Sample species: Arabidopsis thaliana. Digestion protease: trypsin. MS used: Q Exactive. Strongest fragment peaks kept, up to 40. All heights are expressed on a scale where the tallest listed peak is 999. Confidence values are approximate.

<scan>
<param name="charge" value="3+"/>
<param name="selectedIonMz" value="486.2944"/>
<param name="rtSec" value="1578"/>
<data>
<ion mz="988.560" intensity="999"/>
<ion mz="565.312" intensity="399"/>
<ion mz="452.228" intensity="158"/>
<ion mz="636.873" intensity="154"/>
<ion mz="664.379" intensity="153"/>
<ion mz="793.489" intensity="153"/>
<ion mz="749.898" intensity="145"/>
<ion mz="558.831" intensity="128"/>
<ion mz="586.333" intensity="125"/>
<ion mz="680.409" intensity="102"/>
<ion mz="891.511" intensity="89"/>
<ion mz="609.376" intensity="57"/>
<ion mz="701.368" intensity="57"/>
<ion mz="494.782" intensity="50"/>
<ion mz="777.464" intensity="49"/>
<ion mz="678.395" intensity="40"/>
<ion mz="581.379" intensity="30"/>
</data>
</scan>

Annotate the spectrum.
452.228 → y3 +YNR
565.312 → y4 +I
664.379 → y5 +V
777.464 → y6 +L
891.511 → y7 +N
988.560 → y8 +P
494.782 → y8++
558.831 → y9++ +K
636.873 → y11++ +GV
680.409 → b7
793.489 → b8 +L

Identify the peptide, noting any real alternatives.
ALGVKPNLVIYNR
Probability correct: 99%

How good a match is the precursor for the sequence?
m/z calculated: 486.2927. Resulting error: +3.6 ppm.

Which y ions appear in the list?
y3, y4, y5, y6, y7, y8, y9 and y11.

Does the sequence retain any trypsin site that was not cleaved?
No.